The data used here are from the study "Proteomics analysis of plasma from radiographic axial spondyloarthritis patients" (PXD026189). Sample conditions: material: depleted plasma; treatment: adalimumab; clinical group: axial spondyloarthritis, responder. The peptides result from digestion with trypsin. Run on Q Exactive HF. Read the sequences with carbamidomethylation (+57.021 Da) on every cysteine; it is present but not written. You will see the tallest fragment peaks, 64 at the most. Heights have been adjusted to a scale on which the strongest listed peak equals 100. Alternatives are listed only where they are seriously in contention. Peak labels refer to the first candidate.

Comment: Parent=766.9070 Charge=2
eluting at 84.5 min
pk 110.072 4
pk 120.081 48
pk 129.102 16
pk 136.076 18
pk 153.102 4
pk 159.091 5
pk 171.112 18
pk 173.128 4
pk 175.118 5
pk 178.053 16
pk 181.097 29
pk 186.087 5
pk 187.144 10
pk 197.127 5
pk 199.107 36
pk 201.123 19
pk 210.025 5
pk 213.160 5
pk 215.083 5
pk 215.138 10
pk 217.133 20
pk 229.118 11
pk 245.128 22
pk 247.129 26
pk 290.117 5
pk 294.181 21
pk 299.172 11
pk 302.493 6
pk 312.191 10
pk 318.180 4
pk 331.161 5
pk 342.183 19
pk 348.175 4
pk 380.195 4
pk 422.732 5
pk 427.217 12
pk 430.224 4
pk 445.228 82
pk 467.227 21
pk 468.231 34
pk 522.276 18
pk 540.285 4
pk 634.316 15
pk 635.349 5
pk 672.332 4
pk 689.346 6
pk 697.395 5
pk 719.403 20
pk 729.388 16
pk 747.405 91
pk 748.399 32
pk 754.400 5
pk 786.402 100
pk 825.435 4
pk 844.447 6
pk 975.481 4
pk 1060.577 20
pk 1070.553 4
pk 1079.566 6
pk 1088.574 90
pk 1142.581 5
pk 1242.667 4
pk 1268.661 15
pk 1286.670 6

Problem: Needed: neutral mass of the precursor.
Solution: Neutral mass = 2 × (m/z − 1.00728) = 1531.799 Da.

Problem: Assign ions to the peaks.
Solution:
- imm. F, 120.081
- TL-CO internal, 187.144
- TL-H2O internal, 197.127
- b2-NH3, 199.107
- TL internal, 215.138
- PF-CO internal, 217.133
- y2-H2O, 229.118
- PF internal, 245.128
- y2, 247.129
- PTL-H2O internal, 294.181
- PTL internal, 312.191
- GFL internal, 318.180
- b3, 331.161
- PPF internal, 342.183
- y3, 348.175
- b8^2+, 422.732
- y4-H2O, 427.217
- b4, 430.224
- y4, 445.228
- b6, 634.316
- y6, 689.346
- a7, 719.403
- b7-H2O, 729.388
- b7, 747.405
- y7, 786.402
- b8, 844.447
- a10, 1060.577
- b10-H2O, 1070.553
- b10, 1088.574
- b12-H2O, 1268.661
- b12, 1286.670

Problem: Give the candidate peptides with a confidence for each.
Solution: KSDVGFLPPFPTLD (99%)

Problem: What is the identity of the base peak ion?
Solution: The peak at m/z 786.402 is the ion y7, which here means the last 7 residues (PPFPTLD), charge 1+.